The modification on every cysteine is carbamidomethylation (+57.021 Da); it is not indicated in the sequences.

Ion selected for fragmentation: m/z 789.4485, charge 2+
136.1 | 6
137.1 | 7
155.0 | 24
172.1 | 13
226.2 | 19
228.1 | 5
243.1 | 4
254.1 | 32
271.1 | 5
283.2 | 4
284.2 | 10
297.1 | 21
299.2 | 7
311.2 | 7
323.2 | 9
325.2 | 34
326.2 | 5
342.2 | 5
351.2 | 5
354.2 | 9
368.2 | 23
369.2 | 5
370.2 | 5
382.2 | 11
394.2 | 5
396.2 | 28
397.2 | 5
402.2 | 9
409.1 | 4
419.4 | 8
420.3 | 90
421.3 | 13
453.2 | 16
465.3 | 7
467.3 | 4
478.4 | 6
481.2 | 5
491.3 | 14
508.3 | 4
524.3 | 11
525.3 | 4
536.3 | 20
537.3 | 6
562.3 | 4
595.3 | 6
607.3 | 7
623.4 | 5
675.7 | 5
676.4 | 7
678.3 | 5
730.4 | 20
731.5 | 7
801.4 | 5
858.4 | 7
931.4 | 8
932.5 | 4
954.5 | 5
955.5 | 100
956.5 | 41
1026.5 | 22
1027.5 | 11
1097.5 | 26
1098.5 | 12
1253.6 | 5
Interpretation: AGVPGVAAPGAPAAAPPAK(+8) (prob. 0.99)
Formula: C65[13C]6H116N18[15N]2O20
Monoisotopic mass: 1576.8817 Da
Error: +0.5 ppm
Protein's organism: Homo sapiens
Neutral mass: 1576.882 Da
Residues the ladder does not order: A1-V3, P12-A13
Fragment annotation: 155.0 -> y_1+, 226.2 -> y_2+, 323.2 -> y_3+, 420.3 -> y_4+, 491.3 -> y_5+, 562.3 -> y_6+, 730.4 -> y_8+, 801.4 -> y_9+, 858.4 -> y_10+, 955.5 -> y_11+, 478.4 -> y_11++, 1026.5 -> y_12+, 1097.5 -> y_13+, 1253.6 -> y_15+, 228.1 -> b_3+, 325.2 -> b_4+, 382.2 -> b_5+, 481.2 -> b_6+, 623.4 -> b_8+, 137.1 -> y_1-H2O+, 402.2 -> y_4-H2O+, 297.1 -> a_4+, 354.2 -> a_5+, 453.2 -> a_6+, 524.3 -> a_7+, 595.3 -> a_8+, 421.3 -> y_4+ iso1, 731.5 -> y_8+ iso1, 956.5 -> y_11+ iso1, 1027.5 -> y_12+ iso1, 1098.5 -> y_13+ iso1

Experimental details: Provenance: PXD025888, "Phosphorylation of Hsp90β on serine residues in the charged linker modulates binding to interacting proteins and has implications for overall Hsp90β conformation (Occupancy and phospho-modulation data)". Sample: Homo sapiens. Run on Orbitrap Fusion. Fragment masses are of low resolution, good to about 0.5 m/z.